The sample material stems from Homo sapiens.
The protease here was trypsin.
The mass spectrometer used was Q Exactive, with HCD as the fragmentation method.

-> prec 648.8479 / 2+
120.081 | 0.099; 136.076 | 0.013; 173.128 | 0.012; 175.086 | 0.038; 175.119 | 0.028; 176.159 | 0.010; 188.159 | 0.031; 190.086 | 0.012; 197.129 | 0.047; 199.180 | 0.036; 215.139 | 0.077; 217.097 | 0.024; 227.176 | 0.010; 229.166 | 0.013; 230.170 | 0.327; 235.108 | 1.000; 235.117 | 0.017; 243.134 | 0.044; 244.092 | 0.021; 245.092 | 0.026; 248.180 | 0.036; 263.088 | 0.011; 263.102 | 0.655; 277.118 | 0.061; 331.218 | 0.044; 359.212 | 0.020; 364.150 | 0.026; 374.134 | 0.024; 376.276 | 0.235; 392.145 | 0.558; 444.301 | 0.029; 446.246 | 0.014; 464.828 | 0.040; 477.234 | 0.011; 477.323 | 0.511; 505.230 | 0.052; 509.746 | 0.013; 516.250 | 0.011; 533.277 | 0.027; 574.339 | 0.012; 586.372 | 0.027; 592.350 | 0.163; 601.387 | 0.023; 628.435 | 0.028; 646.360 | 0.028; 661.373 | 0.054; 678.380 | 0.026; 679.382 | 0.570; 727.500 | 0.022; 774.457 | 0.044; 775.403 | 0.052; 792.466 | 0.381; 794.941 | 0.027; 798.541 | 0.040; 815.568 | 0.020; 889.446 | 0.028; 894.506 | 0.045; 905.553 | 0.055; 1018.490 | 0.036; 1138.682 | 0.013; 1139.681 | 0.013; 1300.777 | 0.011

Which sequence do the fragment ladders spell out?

Precursor m/z = 648.8479, charge = 2+, neutral mass = 1295.681 Da.

y ions: C-terminus first, starting mass water plus a proton (19.018):
y1 376.276: +357.258 = K(+229.16)
y2 477.323: +101.047 = T
y3 592.350: +115.027 = D
y4 679.382: +87.032 = S
y5 792.466: +113.084 = L/I
y6 905.553: +113.087 = L/I
Gap from the last y ion to MH+: 391.14 = an unassigned stretch

b series from the N-terminal end, starting value H+ (1.007):
b2 263.102: +262.095 = a gap that could be D + F, or M + M
b3 392.145: +129.043 = E
b4 505.230: +113.085 = L/I

That gives [262.095]ELLSDTK[+229.1629]; these steps do not settle the rest. Each L may be isoleucine.

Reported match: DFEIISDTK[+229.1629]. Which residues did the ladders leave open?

Gap 262.095 -> DF (262.095)
Whole peptide: calculated 1295.681 Da, measured 1295.681.

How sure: 99%
Interpreted peaks: y1 (376.276), y2 (477.323), y3 (592.350), y4 (679.382), y5 (792.466), y6 (905.553), b2 (263.102), b3 (392.145), b4 (505.230), y3-18 (574.339), y4-18 (661.373), y5-18 (774.457), b2-18 (245.092), b3-18 (374.134), a2 (235.108), a3 (364.150), a4 (477.234), internal II-28 (199.180), internal EI-28 (215.139), internal II (227.176), internal EI (243.134), internal FE (277.118), imm(F) (120.081), tag ion (230.170)